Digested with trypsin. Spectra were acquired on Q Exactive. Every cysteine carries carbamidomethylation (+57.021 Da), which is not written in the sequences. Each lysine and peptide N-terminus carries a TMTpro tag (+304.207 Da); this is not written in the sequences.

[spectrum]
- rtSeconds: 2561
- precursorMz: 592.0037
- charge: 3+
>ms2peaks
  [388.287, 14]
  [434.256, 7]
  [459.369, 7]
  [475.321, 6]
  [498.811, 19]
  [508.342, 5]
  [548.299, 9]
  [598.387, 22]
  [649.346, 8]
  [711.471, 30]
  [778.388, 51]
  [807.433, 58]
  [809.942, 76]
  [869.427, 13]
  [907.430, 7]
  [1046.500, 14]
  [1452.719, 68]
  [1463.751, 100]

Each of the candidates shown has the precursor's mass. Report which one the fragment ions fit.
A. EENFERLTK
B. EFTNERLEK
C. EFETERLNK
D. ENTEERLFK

Candidate D, ENTEERLFK. Counting the matched b and y ions gives 1 for A, 1 for B, 1 for C and 8 for D.

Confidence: firm, 99%
Labelled peaks: b4 = 778.388, y3 = 711.471, y2 = 598.387, y5(2+) = 498.811, b6-NH3 = 1046.500, b2 = 548.299, b3 = 649.346, b1 = 434.256, b5 = 907.430